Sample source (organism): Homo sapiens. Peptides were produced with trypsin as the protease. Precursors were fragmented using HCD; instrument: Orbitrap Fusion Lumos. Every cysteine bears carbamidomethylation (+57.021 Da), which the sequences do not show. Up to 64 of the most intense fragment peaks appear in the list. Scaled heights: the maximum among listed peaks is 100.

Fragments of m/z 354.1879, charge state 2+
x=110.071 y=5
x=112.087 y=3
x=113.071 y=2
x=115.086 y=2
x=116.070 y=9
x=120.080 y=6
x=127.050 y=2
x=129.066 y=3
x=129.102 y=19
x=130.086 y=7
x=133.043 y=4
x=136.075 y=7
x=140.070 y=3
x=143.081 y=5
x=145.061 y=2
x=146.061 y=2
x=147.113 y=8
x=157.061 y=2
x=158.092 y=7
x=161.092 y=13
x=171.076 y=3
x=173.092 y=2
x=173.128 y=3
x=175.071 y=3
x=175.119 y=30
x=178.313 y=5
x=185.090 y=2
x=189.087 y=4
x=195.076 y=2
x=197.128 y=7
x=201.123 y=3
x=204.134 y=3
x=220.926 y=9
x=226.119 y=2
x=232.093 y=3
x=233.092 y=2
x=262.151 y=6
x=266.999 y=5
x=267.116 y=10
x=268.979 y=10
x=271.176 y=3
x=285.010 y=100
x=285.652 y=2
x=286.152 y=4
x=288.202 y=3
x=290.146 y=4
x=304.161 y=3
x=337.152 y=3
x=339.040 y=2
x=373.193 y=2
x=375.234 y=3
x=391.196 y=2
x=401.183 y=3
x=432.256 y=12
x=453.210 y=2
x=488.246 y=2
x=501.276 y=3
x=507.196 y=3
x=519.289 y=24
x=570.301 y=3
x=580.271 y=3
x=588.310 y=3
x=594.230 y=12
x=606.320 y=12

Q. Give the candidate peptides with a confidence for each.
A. TSSGSIR
Chance of being right: 0.99

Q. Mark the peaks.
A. y1 (175.119); y2 (288.202); y3 (375.234); y4 (432.256); y5 (519.289); y6 (606.320); b2 (189.087); y1-NH3 (158.092); y2-NH3 (271.176); y5-H2O (501.276); y6-H2O (588.310); b2-H2O (171.076); a2 (161.092); internal SSG (232.093); imm R-NH3 (112.087)

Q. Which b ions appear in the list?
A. b2.

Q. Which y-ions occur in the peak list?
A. y1, y2, y3, y4, y5 and y6.

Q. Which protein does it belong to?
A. Protein FAM98A (FAM98A, Q8NCA5), residues 281 to 287.